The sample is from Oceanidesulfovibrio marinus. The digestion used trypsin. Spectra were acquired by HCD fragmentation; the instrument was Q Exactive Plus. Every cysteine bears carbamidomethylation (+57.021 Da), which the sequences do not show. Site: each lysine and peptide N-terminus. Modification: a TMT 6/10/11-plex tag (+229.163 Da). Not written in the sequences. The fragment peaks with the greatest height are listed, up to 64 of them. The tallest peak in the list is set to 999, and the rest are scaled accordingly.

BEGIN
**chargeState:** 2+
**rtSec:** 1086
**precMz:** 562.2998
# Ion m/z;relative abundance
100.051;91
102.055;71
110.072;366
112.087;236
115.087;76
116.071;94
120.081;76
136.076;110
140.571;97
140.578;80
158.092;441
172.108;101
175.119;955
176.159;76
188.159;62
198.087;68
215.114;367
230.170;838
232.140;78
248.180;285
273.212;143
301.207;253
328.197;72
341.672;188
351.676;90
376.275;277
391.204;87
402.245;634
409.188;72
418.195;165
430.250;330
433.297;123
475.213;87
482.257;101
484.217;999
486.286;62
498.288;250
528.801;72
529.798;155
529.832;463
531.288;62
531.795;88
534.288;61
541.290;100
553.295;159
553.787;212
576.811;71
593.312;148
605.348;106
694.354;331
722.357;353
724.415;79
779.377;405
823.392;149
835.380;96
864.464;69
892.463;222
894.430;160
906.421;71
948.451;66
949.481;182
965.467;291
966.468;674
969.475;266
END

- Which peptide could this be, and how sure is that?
  AEYEGLGR (confidence 0.99)

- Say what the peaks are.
  102.055  immonium E
112.087  immonium R-NH3
136.076  immonium Y
158.092  y1-NH3
175.119  y1
215.114  y2-NH3
230.170  cleaved tag
232.140  y2
273.212  a1
301.207  b1
328.197  y3-NH3
402.245  y4
430.250  b2
531.288  y5
553.295  precursor-H2O++
553.787  precursor-NH3++
593.312  b3
694.354  y6
722.357  b4
779.377  b5
823.392  y7
864.464  a6
892.463  b6
949.481  b7